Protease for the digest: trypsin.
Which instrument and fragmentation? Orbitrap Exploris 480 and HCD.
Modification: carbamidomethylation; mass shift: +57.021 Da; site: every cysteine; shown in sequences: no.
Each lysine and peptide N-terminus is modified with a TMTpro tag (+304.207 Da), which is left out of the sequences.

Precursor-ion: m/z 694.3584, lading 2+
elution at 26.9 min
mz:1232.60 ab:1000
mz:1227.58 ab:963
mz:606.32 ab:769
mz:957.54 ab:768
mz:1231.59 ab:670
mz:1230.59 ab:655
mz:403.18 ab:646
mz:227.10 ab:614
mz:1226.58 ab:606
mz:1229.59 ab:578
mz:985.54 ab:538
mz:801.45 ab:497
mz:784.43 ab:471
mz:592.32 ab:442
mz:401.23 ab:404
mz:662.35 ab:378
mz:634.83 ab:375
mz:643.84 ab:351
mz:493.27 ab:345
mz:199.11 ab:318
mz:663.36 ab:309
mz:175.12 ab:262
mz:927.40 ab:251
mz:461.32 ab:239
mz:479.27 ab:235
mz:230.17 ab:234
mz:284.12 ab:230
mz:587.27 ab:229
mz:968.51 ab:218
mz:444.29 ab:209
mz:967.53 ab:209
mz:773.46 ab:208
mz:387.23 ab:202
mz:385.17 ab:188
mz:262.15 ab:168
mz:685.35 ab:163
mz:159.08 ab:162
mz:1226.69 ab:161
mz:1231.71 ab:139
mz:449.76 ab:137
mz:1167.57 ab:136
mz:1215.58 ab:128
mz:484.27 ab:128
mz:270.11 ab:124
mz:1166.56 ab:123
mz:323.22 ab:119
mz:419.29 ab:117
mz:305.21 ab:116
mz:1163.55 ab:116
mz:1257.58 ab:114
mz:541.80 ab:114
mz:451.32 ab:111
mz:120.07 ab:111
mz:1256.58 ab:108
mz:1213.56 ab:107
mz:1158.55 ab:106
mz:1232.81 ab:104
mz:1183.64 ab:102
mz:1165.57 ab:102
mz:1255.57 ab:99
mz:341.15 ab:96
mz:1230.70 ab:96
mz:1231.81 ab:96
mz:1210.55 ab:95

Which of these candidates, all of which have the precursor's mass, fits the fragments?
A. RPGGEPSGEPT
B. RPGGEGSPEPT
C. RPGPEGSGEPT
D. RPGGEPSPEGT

D; RPGGEPSPEGT.

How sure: 99%
Fragment assignments:
* 120.07 = y1
* 403.18 = y4
* 587.27 = y6
* 927.40 = y10
* 461.32 = b1
* 801.45 = b5
* 401.23 = b5²⁺
* 449.76 = b6²⁺
* 985.54 = b7
* 493.27 = b7²⁺
* 541.80 = b8²⁺
* 606.32 = b9²⁺
* 634.83 = b10²⁺
* 159.08 = y2-H2O
* 385.17 = y4-H2O
* 784.43 = b5-NH3
* 967.53 = b7-H2O
* 968.51 = b7-NH3
* 484.27 = b7-H2O²⁺
* 773.46 = a5
* 957.54 = a7
* 685.35 = p-H2O²⁺
* 284.12 = int(GEP)
* 341.15 = int(PGGE)
* 305.21 = tag ion